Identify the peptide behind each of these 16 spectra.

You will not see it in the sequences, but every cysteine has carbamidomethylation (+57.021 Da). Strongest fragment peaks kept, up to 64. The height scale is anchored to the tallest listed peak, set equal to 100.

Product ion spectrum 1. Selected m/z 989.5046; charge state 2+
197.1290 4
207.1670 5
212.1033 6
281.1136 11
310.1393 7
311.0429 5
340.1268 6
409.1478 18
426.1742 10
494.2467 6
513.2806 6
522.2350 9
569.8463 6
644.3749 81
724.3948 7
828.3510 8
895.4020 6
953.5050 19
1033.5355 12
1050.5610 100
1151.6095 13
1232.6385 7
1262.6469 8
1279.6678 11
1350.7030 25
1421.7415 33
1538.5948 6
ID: QNNSIAAQTPPPDVRQEL (prob. 0.90)
Formula: C83H136N26O30; Precursor mass error: +1.6 ppm; Explained intensity: 76%; Protein: Nuclear receptor domain-containing protein (CELE_T05B9.1, Q22215); Species: Caenorhabditis elegans; Observed mass: 1976.995 Da
Explained peaks:
1050.56 → y9
644.37 → y5
1421.74 → y13
1350.70 → y12
953.51 → y8
1151.61 → y10
1033.54 → y9-NH3
1279.67 → y11
426.17 → b4-H2O
1262.65 → y11-NH3
310.14 → internal PPD
340.13 → b3-NH3
513.28 → internal VRQE

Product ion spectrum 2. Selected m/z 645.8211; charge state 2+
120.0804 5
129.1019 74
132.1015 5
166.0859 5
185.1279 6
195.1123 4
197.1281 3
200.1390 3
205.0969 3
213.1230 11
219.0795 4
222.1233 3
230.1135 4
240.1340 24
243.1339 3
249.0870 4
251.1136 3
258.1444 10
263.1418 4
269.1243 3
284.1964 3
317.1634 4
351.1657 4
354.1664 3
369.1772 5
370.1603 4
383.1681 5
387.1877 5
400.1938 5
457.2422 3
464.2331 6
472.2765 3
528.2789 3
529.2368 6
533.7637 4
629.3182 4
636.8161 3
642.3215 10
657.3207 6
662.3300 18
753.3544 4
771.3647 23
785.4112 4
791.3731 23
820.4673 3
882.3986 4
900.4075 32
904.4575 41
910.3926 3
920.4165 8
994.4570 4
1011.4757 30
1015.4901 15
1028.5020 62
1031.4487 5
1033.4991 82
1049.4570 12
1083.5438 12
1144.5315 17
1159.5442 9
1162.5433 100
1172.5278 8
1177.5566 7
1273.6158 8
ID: KEELERQDML (prob. 0.99)
Formula: C53H91N15O20S; Precursor mass error: -0.7 ppm; Explained intensity: 61%; Protein: Large ribosomal subunit protein bL19m (mrpl-19, Q95Y83); Species: Caenorhabditis elegans; Observed mass: 1289.628 Da
Explained peaks:
1162.54 → y9
1033.50 → y8
1028.50 → b8
904.46 → y7
1011.48 → b8-NH3
240.13 → b2-H2O
791.37 → y6
662.33 → y5
1144.53 → y9-H2O
1015.49 → y8-H2O
258.14 → b2
1159.54 → b9
529.24 → internal ERQD
369.18 → b3-H2O
387.19 → b3
400.19 → internal RQD
132.10 → y1
263.14 → y2
629.32 → b5
370.16 → b3-NH3
785.41 → b6
636.82 → precursor-H2O^2
243.13 → internal EL
528.28 → internal ELER
457.24 → b7^2

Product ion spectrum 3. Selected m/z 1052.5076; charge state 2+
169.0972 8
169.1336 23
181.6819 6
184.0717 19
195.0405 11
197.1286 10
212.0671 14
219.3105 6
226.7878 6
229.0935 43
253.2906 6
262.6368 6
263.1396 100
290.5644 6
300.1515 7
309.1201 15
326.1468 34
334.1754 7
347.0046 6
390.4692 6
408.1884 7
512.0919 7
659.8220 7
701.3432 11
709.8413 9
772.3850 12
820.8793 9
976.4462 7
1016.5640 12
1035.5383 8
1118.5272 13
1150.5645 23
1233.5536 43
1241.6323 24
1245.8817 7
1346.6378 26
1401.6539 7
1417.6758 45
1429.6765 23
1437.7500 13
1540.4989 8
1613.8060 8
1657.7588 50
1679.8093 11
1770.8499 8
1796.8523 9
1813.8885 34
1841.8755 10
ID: NNPVPKRNDDSGFTDLAPF (prob. 0.90)
Formula: C92H138N26O31; Precursor mass error: -0.7 ppm; Explained intensity: 53%; Protein: MOSC domain-containing protein (CELE_F22B8.7, O45394); Species: Caenorhabditis elegans; Observed mass: 2103.001 Da
Explained peaks:
263.14 → y2
1657.76 → b15
229.09 → b2
1813.89 → a17
326.15 → b3
169.13 → internal PV-CO
1150.56 → b10
309.12 → b3-NH3
212.07 → b2-NH3
1679.81 → y15
1841.88 → b17
197.13 → internal PV
820.88 → b15-NH3^2
1770.85 → b16
1035.54 → b9
169.10 → internal AP
408.19 → b4-NH3
334.18 → y3

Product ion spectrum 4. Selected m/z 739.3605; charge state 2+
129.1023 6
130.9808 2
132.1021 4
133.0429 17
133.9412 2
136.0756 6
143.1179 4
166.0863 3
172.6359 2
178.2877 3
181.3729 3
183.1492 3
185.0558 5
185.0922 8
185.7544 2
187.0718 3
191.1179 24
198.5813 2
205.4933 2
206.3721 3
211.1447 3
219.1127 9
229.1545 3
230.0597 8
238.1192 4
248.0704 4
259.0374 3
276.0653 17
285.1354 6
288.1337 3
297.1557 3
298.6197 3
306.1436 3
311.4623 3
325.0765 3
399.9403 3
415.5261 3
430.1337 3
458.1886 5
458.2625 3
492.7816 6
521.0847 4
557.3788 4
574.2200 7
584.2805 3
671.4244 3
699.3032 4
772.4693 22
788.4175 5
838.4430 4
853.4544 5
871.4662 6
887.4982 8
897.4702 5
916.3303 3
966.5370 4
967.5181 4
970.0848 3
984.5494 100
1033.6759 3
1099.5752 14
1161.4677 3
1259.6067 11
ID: AFCDPDTNRVGIL (prob. 0.99)
Formula: C63H100N18O21S; Precursor mass error: +2.3 ppm; Explained intensity: 60%; Protein: Domain of unknown function DX domain-containing protein (CELE_T10E9.4, O01600); Species: Caenorhabditis elegans; Observed mass: 1476.706 Da
Explained peaks:
984.55 → y9
191.12 → a2
772.47 → y7
133.04 → immonium C(cam)
276.07 → internal CD
1099.58 → y10
1259.61 → y11
219.11 → b2
887.50 → y8
492.78 → y9^2
966.54 → y9-H2O
967.52 → y9-NH3
557.38 → y5
132.10 → y1
248.07 → internal CD-CO
671.42 → y6
584.28 → internal PDTNR

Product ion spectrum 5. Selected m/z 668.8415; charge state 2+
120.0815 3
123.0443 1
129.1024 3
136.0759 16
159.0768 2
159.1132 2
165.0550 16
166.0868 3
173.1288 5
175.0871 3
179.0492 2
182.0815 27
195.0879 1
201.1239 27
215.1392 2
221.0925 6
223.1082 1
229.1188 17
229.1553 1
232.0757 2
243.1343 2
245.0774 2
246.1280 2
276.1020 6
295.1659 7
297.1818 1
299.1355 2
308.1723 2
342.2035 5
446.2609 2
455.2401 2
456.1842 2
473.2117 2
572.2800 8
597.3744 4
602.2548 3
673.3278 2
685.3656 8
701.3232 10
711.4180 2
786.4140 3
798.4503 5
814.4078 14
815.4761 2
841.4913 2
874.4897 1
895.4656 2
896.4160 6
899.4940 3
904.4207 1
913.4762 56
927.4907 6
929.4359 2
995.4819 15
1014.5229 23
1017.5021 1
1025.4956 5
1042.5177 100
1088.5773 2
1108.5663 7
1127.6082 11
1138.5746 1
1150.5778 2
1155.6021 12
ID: DLIVRNSDELY (prob. 0.99)
Formula: C58H93N15O21; Precursor mass error: +1.0 ppm; Explained intensity: 71%; Protein: Regulator of microtubule dynamics protein 1 (CELE_F33H2.6, O62216); Species: Caenorhabditis elegans; Observed mass: 1335.668 Da
Explained peaks:
1042.52 → b9
913.48 → b8
182.08 → y1
201.12 → a2
1014.52 → a9
229.12 → b2
136.08 → immonium Y
995.48 → y8
1155.60 → b10
1127.61 → a10
295.17 → y2
1108.57 → y9
896.42 → y7
1025.50 → b9-NH3
342.20 → b3
798.45 → b7
597.37 → b5
711.42 → b6
895.47 → b8-H2O
473.21 → internal RNSD
215.14 → internal EL-CO
245.08 → internal DE
243.13 → internal EL
1138.57 → b10-NH3

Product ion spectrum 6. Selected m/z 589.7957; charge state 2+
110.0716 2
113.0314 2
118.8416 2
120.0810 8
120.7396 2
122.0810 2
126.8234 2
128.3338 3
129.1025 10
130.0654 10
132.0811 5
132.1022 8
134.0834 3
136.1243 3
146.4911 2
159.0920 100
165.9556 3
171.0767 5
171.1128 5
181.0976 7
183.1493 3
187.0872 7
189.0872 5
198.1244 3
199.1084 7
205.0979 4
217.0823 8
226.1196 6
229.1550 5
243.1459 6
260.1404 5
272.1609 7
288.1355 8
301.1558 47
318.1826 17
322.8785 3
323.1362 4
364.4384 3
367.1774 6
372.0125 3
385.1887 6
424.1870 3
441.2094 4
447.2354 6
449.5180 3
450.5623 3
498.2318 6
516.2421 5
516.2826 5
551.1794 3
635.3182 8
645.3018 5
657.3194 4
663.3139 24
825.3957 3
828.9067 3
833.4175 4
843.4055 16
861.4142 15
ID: TDNKGFPTWL (prob. 0.99)
Formula: C55H79N13O16; Precursor mass error: +0.1 ppm; Explained intensity: 63%; Protein: Moesin/ezrin/radixin homolog 1 (erm-1, G5EGU8); Species: Caenorhabditis elegans; Observed mass: 1177.577 Da
Explained peaks:
159.09 → immonium W
663.31 → b6
318.18 → y2
843.41 → b8-H2O
861.41 → b8
132.10 → y1
217.08 → b2
120.08 → immonium F
635.32 → a6
288.14 → internal TW
199.11 → internal PT
181.10 → internal PT-H2O
447.24 → internal NKGF
243.15 → internal NK
498.23 → b5-H2O
367.18 → internal PTW-H2O
385.19 → internal PTW
516.28 → y4
260.14 → internal TW-CO
171.11 → internal PT-CO
189.09 → a2
645.30 → b6-H2O
516.24 → b5
833.42 → a8
205.10 → internal GF
441.21 → b4-H2O

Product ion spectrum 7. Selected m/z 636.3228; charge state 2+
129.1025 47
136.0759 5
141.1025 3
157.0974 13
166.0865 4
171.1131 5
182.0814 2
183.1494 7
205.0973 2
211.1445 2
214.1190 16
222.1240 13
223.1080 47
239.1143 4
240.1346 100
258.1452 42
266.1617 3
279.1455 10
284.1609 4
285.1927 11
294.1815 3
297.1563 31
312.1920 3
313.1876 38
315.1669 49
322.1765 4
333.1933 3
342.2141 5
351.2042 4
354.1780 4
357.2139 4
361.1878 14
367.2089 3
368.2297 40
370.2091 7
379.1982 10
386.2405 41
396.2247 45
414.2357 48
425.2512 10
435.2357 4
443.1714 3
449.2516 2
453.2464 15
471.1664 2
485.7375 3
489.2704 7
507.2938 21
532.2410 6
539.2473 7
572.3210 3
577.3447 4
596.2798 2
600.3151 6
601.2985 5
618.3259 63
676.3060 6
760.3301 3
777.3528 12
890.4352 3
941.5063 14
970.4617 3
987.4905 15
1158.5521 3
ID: IGNPITHKDNY (prob. 0.90)
Formula: C56H86N16O18; Precursor mass error: +0.4 ppm; Explained intensity: 7%; Protein: Probable U2 small nuclear ribonucleoprotein A' (mog-2, Q9BLB6); Species: Caenorhabditis elegans; Observed mass: 1270.631 Da
Explained peaks:
987.49 → y8
777.35 → y6
539.25 → y4
676.31 → y5
136.08 → immonium Y
171.11 → b2
760.33 → y6-NH3
1158.55 → y10
890.44 → y7
485.74 → y8-NH3^2
970.46 → y8-NH3
182.08 → y1

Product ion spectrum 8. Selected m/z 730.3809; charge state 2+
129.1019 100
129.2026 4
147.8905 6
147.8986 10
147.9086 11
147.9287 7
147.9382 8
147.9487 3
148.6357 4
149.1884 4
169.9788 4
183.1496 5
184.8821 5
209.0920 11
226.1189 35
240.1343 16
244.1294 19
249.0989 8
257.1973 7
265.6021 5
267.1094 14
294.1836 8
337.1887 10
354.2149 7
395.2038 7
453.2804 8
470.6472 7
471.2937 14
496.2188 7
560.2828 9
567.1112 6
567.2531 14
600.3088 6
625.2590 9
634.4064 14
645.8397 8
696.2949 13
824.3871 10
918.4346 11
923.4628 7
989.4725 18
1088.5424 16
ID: DKKVASAAEHEKF (prob. 0.99)
Formula: C64H102N18O21; Precursor mass error: +0.4 ppm; Explained intensity: 32%; Protein: Guanine nucleotide-binding protein-like 3 homolog (nst-1, Q21086); Species: Caenorhabditis elegans; Observed mass: 1458.747 Da
Explained peaks:
226.12 → b2-H2O
244.13 → b2
989.47 → y9
1088.54 → y10
471.29 → b4
918.43 → y8
560.28 → y4
294.18 → y2
453.28 → b4-H2O
395.20 → internal HEK
354.21 → b3-H2O
600.31 → y11-NH3^2

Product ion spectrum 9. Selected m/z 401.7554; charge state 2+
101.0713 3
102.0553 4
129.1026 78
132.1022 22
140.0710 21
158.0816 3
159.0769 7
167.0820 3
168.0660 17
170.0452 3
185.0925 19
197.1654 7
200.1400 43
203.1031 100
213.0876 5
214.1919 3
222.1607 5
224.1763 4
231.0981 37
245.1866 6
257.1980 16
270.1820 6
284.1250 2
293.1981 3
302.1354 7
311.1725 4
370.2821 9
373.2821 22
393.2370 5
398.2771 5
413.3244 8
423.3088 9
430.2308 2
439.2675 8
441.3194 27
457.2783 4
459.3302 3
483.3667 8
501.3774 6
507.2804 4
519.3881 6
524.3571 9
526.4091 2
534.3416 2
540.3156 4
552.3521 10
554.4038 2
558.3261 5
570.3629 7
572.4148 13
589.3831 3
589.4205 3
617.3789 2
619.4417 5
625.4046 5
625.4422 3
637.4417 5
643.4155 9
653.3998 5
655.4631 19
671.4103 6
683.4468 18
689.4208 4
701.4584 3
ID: TEAKKIL (prob. 0.99)
Formula: C36H67N9O11; Precursor mass error: +0.3 ppm; Explained intensity: 47%; Protein: Small ribosomal subunit protein eS4 (rps-4, Q9N3X2); Species: Caenorhabditis elegans; Observed mass: 801.496 Da
Explained peaks:
203.10 → a2
231.10 → b2
441.32 → internal AKKI
373.28 → y3
132.10 → y1
683.45 → y6-H2O
572.41 → y5
643.42 → a6
370.28 → internal KKI
483.37 → y4-H2O
302.14 → b3
501.38 → y4
245.19 → y2
671.41 → b6
558.33 → b5
213.09 → b2-H2O
653.40 → b6-H2O
102.06 → immonium E
457.28 → internal EAKK
540.32 → b5-H2O
701.46 → y6
284.13 → b3-H2O
430.23 → b4

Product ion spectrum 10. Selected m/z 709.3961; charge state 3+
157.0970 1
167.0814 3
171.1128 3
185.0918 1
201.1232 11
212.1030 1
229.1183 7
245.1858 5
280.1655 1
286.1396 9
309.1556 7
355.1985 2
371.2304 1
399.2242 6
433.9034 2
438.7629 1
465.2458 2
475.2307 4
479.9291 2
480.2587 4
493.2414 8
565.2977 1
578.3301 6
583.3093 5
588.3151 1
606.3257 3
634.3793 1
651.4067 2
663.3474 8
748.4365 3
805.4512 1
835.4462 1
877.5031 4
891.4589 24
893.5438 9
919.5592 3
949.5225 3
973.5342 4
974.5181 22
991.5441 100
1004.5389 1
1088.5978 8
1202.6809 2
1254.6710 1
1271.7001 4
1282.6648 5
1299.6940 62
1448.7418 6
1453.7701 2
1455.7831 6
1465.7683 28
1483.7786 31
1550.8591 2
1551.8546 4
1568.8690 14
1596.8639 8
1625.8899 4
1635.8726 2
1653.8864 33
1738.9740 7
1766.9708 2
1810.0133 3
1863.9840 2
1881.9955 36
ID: RQLPRPQDPPNPSIGIDLL (prob. 0.99)
Formula: C94H156N28O28; Precursor mass error: +1.0 ppm; Explained intensity: 82%; Observed mass: 2125.166 Da
Explained peaks:
991.54 → b8
1299.69 → b11
1882.00 → b17
1653.89 → b15
1483.78 → b13
1465.77 → b13-H2O
974.52 → b8-NH3
1568.87 → a14
201.12 → internal SI
286.14 → internal GID
1088.60 → b9
493.24 → internal PPNPS
1596.86 → b14
1738.97 → a16
229.12 → internal ID
309.16 → internal PPN
399.22 → internal IGID
1455.78 → a13
245.19 → y2
583.31 → internal PSIGID
1282.66 → b11-NH3
1625.89 → a15
973.53 → b8-H2O
1271.70 → a11
606.33 → internal PPNPSI
167.08 → internal PS-H2O
171.11 → internal IG
1635.87 → b15-H2O
1766.97 → b16
1863.98 → b17-H2O
355.20 → internal PSIG
651.41 → b5
157.10 → internal PS-CO
371.23 → internal SIGI
212.10 → internal PN
634.38 → b5-NH3
438.76 → b7^2
185.09 → internal PS

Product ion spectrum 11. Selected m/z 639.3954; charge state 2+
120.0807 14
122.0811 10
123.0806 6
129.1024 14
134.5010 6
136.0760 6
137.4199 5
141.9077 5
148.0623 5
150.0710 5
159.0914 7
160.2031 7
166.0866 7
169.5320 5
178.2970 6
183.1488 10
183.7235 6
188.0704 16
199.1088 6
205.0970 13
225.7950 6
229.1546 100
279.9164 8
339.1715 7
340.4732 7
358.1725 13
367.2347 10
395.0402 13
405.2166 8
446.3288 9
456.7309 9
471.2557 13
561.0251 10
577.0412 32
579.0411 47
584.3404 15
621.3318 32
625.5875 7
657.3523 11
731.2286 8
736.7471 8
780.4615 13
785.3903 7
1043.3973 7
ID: DNKIIPVIGVPL (prob. 0.90)
Formula: C60H104N14O16; Precursor mass error: +0.6 ppm; Explained intensity: 29%; Protein: Uncharacterized protein (CELE_F08F8.9, Q95ZV9); Species: Caenorhabditis elegans; Observed mass: 1276.776 Da
Explained peaks:
229.15 → y2
584.34 → b5
471.26 → b4
780.46 → b7
358.17 → b3
367.23 → y4-H2O

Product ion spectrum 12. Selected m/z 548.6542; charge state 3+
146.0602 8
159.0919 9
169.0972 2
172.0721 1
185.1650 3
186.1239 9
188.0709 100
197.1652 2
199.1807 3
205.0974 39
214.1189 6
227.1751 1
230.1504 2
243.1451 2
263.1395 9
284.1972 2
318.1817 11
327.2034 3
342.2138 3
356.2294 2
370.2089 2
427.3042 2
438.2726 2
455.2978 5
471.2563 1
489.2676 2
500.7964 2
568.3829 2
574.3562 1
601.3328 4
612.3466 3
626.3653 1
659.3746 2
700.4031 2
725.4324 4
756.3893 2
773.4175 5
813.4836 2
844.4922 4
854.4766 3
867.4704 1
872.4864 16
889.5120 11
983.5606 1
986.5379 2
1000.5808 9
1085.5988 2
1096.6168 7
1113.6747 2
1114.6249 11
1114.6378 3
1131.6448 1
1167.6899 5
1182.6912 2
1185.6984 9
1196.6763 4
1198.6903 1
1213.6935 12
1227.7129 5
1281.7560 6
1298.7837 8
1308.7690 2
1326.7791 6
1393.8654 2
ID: KTGTTIGNVKNVIIW (prob. 0.99)
Formula: C75H126N20O21; Precursor mass error: +0.1 ppm; Explained intensity: 46%; Protein: Malate dehydrogenase, cytoplasmic (mdh-1, Q9UAV5); Species: Caenorhabditis elegans; Observed mass: 1642.941 Da
Explained peaks:
205.10 → y1
872.49 → b9
1213.69 → b12
318.18 → y2
1114.62 → b11
1185.70 → a12
1000.58 → b10
159.09 → immonium W
1298.78 → a13
1096.62 → b11-H2O
1326.78 → b13
773.42 → b8
455.30 → internal KNVI
844.49 → a9
1196.68 → b12-NH3
327.20 → internal NVI
854.48 → b9-H2O
342.21 → internal NVK
756.39 → b8-NH3
489.27 → b5
500.80 → b10^2
1308.77 → b13-H2O
230.15 → b2
659.37 → b7
370.21 → b4-H2O
471.26 → b5-H2O
983.56 → b10-NH3

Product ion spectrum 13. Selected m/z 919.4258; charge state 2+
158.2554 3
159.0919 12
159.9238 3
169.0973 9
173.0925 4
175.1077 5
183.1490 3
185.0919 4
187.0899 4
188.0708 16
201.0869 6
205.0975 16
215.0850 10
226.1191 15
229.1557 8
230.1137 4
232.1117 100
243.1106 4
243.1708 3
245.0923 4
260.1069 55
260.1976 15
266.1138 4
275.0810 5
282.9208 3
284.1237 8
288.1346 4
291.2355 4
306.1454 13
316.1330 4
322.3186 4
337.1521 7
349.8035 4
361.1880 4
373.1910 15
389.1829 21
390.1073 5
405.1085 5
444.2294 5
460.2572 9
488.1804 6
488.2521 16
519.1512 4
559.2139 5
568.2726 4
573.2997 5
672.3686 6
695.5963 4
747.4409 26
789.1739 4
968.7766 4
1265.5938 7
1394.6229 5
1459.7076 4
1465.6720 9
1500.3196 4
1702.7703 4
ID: CVLAENCDEPQYVKL (prob. 0.90)
Formula: C78H124N20O27S2; Precursor mass error: -0.9 ppm; Explained intensity: 59%; Protein: Small ribosomal subunit protein eS12 (rps-12, P49196); Species: Caenorhabditis elegans; Observed mass: 1836.837 Da
Explained peaks:
232.11 → a2
260.11 → b2
747.44 → y6
389.18 → internal PQY
488.25 → internal PQYV
260.20 → y2
226.12 → internal PQ
373.19 → b3
1465.67 → y12
1265.59 → y10
201.09 → internal AE
405.11 → internal CDE
390.11 → internal NCD
1394.62 → y11
275.08 → internal NC
444.23 → b4
173.09 → internal AE-CO
519.15 → internal ENCD
243.17 → y2-NH3

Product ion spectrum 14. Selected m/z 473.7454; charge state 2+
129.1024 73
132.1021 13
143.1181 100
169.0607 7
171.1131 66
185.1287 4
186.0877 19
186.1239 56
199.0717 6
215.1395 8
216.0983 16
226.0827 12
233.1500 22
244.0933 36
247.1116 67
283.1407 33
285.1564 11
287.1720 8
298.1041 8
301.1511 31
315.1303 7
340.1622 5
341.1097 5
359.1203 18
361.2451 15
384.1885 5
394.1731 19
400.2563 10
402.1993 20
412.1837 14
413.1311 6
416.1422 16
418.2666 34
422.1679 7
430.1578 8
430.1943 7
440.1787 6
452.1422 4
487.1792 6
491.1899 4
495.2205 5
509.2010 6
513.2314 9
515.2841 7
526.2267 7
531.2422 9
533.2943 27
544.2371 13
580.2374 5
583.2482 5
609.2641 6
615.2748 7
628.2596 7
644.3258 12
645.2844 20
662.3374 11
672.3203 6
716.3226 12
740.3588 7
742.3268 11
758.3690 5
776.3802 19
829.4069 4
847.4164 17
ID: VANEDGKTL (prob. 0.99)
Formula: C39H67N11O16; Precursor mass error: -0.5 ppm; Explained intensity: 48%; Protein: Serine carboxypeptidase ctsa-1.1 (ctsa-1.1, P52717); Species: Caenorhabditis elegans; Observed mass: 945.476 Da
Explained peaks:
143.12 → a2
171.11 → b2
418.27 → y4
301.15 → internal DGK
533.29 → y5
233.15 → y2
402.20 → internal DGKT
776.38 → y7
359.12 → internal NED
847.42 → y8
416.14 → internal NEDG
361.25 → y3
132.10 → y1
644.33 → y6-H2O
285.16 → b3
662.34 → y6
400.26 → y4-H2O
287.17 → internal GKT
215.14 → y2-H2O
430.16 → internal ANED
315.13 → internal ANE
430.19 → internal EDGK
515.28 → y5-H2O
758.37 → y7-H2O
341.11 → internal NED-H2O
829.41 → y8-H2O

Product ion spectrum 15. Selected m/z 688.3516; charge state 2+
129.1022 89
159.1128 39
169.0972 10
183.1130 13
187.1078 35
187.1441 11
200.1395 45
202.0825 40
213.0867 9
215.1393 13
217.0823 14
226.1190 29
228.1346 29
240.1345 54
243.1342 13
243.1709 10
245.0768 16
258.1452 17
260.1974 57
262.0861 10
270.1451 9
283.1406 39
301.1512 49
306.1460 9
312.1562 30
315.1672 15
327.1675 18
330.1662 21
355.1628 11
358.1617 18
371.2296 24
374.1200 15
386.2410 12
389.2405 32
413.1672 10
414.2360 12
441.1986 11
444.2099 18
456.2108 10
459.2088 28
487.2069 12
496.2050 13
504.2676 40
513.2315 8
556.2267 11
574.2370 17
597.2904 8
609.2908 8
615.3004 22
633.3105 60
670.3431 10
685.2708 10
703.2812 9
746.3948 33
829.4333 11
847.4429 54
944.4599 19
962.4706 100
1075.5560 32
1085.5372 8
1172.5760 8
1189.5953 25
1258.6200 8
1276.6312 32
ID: VSNLDTIEDEKL (prob. 0.99)
Formula: C58H98N14O24; Precursor mass error: +0.6 ppm; Explained intensity: 78%; Protein: Large ribosomal subunit protein uL4m (mrpl-4, O17005); Species: Caenorhabditis elegans; Observed mass: 1374.689 Da
Explained peaks:
962.47 → y8
633.31 → y5
260.20 → y2
240.13 → internal EK-H2O
847.44 → y7
301.15 → b3
200.14 → internal NL-CO
202.08 → internal SN
504.27 → y4
159.11 → a2
283.14 → b3-H2O
187.11 → b2
746.39 → y6
1075.56 → y9
389.24 → y3
1276.63 → y11
312.16 → internal LDT-H2O
228.13 → internal NL
459.21 → internal DTIE
1189.60 → y10
371.23 → y3-H2O
615.30 → y5-H2O
330.17 → internal LDT
944.46 → y8-H2O
358.16 → internal IED
444.21 → internal NLDT
258.15 → internal EK
245.08 → internal ED
374.12 → internal EDE
315.17 → internal SNL
217.08 → internal DT
215.14 → internal TI
243.13 → internal IE
386.24 → a4
414.24 → b4
487.21 → internal IEDE
829.43 → y7-H2O
187.14 → internal TI-CO
243.17 → y2-NH3
169.10 → b2-H2O
1258.62 → y11-H2O
1172.58 → y10-NH3

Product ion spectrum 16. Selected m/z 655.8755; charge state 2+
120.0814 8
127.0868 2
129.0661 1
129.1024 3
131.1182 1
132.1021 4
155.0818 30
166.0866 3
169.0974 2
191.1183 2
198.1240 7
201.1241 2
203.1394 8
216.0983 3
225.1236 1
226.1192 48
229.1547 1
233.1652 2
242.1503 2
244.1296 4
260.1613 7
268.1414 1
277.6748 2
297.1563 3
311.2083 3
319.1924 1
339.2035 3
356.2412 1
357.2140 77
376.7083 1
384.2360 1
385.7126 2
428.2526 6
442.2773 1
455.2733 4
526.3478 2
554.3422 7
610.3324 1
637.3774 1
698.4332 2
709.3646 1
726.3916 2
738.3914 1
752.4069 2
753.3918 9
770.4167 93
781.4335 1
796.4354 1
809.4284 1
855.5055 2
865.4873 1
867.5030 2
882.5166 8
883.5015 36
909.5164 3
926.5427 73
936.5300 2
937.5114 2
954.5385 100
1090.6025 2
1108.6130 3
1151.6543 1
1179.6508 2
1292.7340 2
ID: RQVAVTDIAPGAL (prob. 0.99)
Formula: C57H99N17O18; Precursor mass error: +0.8 ppm; Explained intensity: 89%; Protein: Staphylococcal nuclease domain-containing protein 1 (tsn-1, Q19328); Species: Caenorhabditis elegans; Observed mass: 1309.736 Da
Explained peaks:
954.54 → b9
770.42 → b7
357.21 → y4
926.54 → a9
226.12 → internal APG
883.50 → b8
155.08 → internal PG
753.39 → b7-NH3
203.14 → y2
554.34 → b5
260.16 → y3
428.25 → y5
455.27 → b4
132.10 → y1
339.20 → y4-H2O
1108.61 → b11
297.16 → internal APGA
385.71 → b7^2
242.15 → y3-H2O
127.09 → internal PG-CO
526.35 → a5
1090.60 → b11-H2O
937.51 → b9-NH3
855.51 → a8
1179.65 → b12
169.10 → internal AP
201.12 → internal VT
936.53 → b9-H2O
752.41 → b7-H2O
1151.65 → a12
376.71 → b7-H2O^2
129.07 → internal GA
384.24 → b3
637.38 → b6-H2O
865.49 → b8-H2O
268.14 → b2-NH3
319.19 → b6-H2O^2
356.24 → a3

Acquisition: The biological material was derived from Caenorhabditis elegans. The study asks whether the disordered C-terminal domain of the synaptonemal complex protein SYP-4 carries phosphorylation sites that regulate meiotic crossovers in C. elegans. HA-tagged SYP-4 was immunoprecipitated from meiotic nuclei of synchronised young adults (three biological replicates; two trypsin-digested, one chymotrypsin-digested) and analysed for phosphosites. There are no treatment or genotype comparisons. The proteins underwent chymotrypsin digestion.